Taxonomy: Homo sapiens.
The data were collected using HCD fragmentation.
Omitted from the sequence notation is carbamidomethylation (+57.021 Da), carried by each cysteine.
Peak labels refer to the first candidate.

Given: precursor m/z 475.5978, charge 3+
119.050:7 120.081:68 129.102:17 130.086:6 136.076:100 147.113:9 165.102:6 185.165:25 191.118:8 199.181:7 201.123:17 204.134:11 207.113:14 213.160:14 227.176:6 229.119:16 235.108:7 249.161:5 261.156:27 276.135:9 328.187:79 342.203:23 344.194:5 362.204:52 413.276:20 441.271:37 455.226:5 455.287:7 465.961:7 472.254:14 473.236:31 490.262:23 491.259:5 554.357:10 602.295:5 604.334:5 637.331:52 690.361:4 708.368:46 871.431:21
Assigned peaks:
147.113 y1 +K
204.134 y2 +G
261.156 y3 +G
362.204 y4 +T
490.262 y5 +Q
637.331 y6 +F
708.368 y7 +A
871.431 y8 +Y
213.160 b2 +IV
328.187 b3 +D
441.271 b4 +L
554.357 b5 +I
129.102 y1-H2O
130.086 y1-NH3
344.194 y4-H2O
472.254 y5-H2O
473.236 y5-NH3
690.361 y7-H2O
185.165 a2
413.276 a4
199.181 internal-LI-CO
201.123 internal-DL-CO
207.113 internal-YA-CO
227.176 internal-LI
229.119 internal-DL
235.108 internal-YA
276.135 internal-FQ
342.203 internal-DLI
120.081 imm F
136.076 imm Y
Sequence: IVDLIYAFQTGGK
Estimated probability: 99%
PTMs: none
Chemical formula: C67H105N15O19
Calculated monoisotopic mass: 1423.7711 Da
Backbone bonds with an ion: 11 of 12
Species: Homo sapiens
Observed mass: 1423.772 Da
Residues whose order the peaks leave open: I1-V2